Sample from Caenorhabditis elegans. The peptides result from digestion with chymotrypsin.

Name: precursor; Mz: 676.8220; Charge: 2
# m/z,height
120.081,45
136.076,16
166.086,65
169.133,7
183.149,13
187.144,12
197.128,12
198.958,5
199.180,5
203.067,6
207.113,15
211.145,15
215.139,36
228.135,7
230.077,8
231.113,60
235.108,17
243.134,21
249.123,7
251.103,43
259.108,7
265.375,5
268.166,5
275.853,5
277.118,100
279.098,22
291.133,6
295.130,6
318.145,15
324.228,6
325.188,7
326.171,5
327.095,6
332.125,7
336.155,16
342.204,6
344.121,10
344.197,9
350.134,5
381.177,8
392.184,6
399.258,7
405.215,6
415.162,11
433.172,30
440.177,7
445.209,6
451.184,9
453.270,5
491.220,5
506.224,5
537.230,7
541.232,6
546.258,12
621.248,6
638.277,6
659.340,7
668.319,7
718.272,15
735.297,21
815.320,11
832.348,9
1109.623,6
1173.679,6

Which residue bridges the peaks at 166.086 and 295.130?
The difference is 129.044, which corresponds to glutamate (E), residue mass 129.043.

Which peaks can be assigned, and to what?
- y1, 166.086
- y2, 295.130
- b2, 279.098
- b3, 392.184
- b4, 506.224
- b5, 621.248
- b6, 735.297
- b7, 832.348
- y2-18, 277.118
- b6-17, 718.272
- b7-17, 815.320
- a2, 251.103
- prec-17^2+, 668.319
- internal PL-28, 183.149
- internal PL, 211.145
- internal IE-28, 215.139
- internal LN, 228.135
- internal ND, 230.077
- internal IE, 243.134
- internal PLI, 324.228
- internal NPL, 325.188
- internal NDN, 344.121
- internal PLIE, 453.270
- imm. F, 120.081
- imm. Y, 136.076

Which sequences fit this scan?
{"DYLNDNPLIEF": "confident"}

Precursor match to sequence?
The computed m/z is 676.8221; the error is therefore -0.1 ppm.

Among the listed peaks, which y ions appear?
y1 and y2.

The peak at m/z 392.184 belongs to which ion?
m/z 392.184 is labelled b3, which refers to the first 3 residues (DYL), charge 1+.

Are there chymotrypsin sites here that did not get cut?
3 found, after Y2, L3 and L8.